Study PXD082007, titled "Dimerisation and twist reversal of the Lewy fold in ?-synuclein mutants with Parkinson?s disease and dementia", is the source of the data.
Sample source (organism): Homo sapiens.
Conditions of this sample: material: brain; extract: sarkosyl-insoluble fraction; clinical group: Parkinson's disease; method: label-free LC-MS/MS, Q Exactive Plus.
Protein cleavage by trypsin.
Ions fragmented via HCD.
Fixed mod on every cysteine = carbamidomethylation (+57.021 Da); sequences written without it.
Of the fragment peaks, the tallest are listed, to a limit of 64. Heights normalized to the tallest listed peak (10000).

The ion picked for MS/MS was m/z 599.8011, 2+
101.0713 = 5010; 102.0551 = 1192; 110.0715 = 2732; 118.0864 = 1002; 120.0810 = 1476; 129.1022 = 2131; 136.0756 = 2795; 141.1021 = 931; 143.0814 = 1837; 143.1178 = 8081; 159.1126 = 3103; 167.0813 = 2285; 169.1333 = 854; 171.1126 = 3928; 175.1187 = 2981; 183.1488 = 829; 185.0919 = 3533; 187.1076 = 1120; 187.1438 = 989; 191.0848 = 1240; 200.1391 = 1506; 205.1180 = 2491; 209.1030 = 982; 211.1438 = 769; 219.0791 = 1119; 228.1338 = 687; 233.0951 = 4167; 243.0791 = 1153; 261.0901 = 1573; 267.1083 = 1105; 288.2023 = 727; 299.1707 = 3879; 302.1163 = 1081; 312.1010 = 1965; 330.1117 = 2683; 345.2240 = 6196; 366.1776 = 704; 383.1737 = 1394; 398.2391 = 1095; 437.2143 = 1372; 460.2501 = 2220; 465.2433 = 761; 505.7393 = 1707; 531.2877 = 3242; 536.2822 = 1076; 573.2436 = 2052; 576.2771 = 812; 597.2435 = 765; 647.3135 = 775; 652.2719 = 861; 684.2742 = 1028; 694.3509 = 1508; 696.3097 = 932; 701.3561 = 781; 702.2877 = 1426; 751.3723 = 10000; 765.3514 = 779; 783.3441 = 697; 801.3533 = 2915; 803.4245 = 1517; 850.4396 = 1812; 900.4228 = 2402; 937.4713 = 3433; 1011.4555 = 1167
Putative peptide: GLQVVEHACSV (high, 90%)
PTMs: only the fixed ones; Molecular formula: C50H83N15O17S; Precursor error: +5.4 ppm; Share of listed intensity explained: 36%; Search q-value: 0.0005; Protein: Methylmalonate-semialdehyde/malonate-semialdehyde dehydrogenase [acylating], mitochondrial (ALDH6A1, Q02252); Residues: 141-151; Neutral mass: 1197.588 Da; Specificity: one end was not made by the enzyme
Annotated peaks:
- 143.1178: a2
- 101.0713: imm. Q
- 171.1126: b2
- 299.1707: b3
- 801.3533: y7
- 110.0715: imm. H
- 205.1180: y2
- 900.4228: y8
- 573.2436: y5
- 505.7393: y9-H2O++
- 702.2877: y6
- 437.2143: int VEHA
- 102.0551: imm. E
- 1011.4555: y9-NH3
- 187.1076: y2-H2O
- 398.2391: b4
- 684.2742: y6-H2O
- 118.0864: y1
- 465.2433: int VVEH
- 366.1776: int VEH
- 783.3441: y7-H2O